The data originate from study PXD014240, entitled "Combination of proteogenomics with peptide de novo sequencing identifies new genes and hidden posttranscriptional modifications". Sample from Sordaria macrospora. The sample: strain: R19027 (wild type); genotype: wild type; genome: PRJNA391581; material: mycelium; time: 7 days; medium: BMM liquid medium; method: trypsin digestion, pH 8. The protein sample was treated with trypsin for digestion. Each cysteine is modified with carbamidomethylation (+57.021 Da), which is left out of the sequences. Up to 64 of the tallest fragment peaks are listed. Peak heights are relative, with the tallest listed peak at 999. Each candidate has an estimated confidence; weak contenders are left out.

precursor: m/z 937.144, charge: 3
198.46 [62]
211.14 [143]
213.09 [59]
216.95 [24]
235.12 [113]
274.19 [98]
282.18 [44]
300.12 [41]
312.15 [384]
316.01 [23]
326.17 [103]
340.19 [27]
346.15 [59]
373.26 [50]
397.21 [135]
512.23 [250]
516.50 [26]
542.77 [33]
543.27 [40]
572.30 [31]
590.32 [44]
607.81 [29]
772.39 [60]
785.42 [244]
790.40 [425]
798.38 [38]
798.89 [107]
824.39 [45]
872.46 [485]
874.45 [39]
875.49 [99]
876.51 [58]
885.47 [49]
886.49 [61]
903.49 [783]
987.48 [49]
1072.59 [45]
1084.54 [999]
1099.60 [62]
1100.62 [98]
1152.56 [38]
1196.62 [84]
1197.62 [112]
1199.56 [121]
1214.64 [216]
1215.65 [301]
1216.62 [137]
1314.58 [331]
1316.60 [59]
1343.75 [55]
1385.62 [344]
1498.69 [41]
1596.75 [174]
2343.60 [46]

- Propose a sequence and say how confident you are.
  {"HPELLAELPVDPLADDPDSPWEVVR": "99%"}

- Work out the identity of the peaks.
  211.14 = LP internal; 213.09 = DP internal; 235.12 = b2; 274.19 = y2; 282.18 = PLA internal; 300.12 = PDS internal; 312.15 = PVD internal; 326.17 = DPL internal; 340.19 = PEL internal; 346.15 = b3-H2O; 373.26 = y3; 397.21 = DPLA internal; 512.23 = PLADD internal; 542.77 = y9(2+); 590.32 = b5; 607.81 = b11(2+); 772.39 = b7-H2O; 785.42 = y6; 790.40 = b7; 798.38 = y14(2+); 872.46 = y7; 875.49 = a8; 885.47 = b8-H2O; 903.49 = b8; 987.48 = y8; 1084.54 = y9; 1099.60 = b10; 1196.62 = b11-H2O; 1197.62 = b11-H2O iso1; 1199.56 = y10; 1214.64 = b11; 1314.58 = y11; 1385.62 = y12; 1498.69 = y13

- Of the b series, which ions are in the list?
  b2, b5, b7, b8, b10 and b11.

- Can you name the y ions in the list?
  y2, y3, y6, y7, y8, y9, y10, y11, y12, y13 and y14.

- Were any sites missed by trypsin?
  None.